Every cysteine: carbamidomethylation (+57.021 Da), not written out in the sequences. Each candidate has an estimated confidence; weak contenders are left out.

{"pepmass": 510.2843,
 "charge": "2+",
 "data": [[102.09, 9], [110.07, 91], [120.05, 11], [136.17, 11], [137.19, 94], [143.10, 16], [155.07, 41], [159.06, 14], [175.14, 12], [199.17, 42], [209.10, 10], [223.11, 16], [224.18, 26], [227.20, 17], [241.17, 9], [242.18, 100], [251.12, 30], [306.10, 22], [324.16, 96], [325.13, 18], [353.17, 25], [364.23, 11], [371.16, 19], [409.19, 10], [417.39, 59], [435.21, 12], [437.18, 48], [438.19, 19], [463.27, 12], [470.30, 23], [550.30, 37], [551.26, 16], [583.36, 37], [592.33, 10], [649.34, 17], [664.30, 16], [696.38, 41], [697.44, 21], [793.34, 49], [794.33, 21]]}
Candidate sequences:
- DAHLLVESK(+8) (high, 99%)
Modifications: a heavy SILAC label on K9
Formula: C38[13C]6H74N10[15N]2O15
Calculated monoisotopic mass: 1018.5539 Da
Error: +0.2 ppm
Intensity explained: 72%
Source protein: Leucine-rich PPR motif-containing protein, mitochondrial (LRPPRC, P42704)
Location: 641-649
Organism: Homo sapiens
Residues the ladder does not order: D1-A2
Fragment ions: {"110.07": "imm(H)", "137.19": "y1-H2O", "155.07": "y1", "159.06": "a2", "224.18": "y2-H2O", "242.18": "y2", "306.10": "b3-H2O", "324.16": "b3", "353.17": "y3-H2O", "371.16": "y3", "409.19": "a4", "417.39": "y7++", "437.18": "b4", "438.19": "b4 iso1", "470.30": "y4", "550.30": "b5", "551.26": "b5 iso1", "583.36": "y5", "649.34": "b6", "696.38": "y6", "697.44": "y6 iso1"}

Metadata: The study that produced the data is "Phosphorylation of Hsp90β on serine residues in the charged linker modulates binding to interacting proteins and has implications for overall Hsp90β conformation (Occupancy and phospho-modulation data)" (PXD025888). Sample from Homo sapiens. The peptides were measured on Orbitrap Fusion. Expect fragment mass errors of up to 0.5 m/z.